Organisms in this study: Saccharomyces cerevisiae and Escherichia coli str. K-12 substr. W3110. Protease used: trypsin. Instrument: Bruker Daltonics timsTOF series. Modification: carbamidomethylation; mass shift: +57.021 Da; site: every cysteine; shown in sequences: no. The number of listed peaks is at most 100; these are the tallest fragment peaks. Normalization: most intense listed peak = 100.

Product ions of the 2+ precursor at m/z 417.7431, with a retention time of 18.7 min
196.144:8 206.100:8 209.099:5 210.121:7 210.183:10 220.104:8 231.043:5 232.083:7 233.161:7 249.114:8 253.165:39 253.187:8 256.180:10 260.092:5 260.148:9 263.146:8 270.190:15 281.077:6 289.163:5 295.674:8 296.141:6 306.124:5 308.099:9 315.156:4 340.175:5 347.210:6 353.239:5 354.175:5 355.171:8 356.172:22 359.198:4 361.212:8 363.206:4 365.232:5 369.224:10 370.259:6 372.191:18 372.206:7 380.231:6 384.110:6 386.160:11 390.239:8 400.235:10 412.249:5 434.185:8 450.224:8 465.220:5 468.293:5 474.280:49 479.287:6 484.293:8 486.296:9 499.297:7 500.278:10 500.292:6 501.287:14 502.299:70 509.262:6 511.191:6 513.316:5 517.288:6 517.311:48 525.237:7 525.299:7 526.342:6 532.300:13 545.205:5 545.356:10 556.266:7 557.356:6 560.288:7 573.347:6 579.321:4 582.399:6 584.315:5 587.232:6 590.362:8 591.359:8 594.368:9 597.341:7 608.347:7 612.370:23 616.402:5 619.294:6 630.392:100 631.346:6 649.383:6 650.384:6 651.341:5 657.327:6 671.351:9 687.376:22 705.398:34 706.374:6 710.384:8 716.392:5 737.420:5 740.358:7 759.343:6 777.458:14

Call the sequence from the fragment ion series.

The precursor's neutral mass is 833.472 Da, given m/z 417.7431 and charge 2+.

Beginning at water plus a proton (19.018), read the y ions from the C-terminus:
y? 361.212: +342.194 = maybe R + W; order not shown
y? 517.311: +156.099 = R
y? 630.392: +113.081 = L/I
y? 777.458: +147.066 = F
Delta (MH+ - last y): 57.02 = G

b series from the N-terminal end, starting value H+ (1.007):
b? 474.280: +473.273 = unidentified residues
b? 573.347: +99.067 = V
From the final b ion to the full peptide (MH+, water subtracted): 243.12 = maybe D + K, or R + S; order not shown

So far the sequence reads GFLRV<gap 243.12>, with masses in place of the unread parts. L stands for leucine or isoleucine, which have the same mass.

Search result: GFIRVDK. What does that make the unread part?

DK accounts for the 243.12 gap (calc. 243.122).
Its calculated mass is 833.476 Da, and the precursor gives 833.472.

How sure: 0.98
What each peak is: {"361.212": "y3", "517.311": "y4", "630.392": "y5", "777.458": "y6", "474.280": "b4", "573.347": "b5", "499.297": "y4-H2O", "500.278": "y4-NH3", "380.231": "y6-H2O++", "671.351": "b6-NH3", "545.356": "a5"}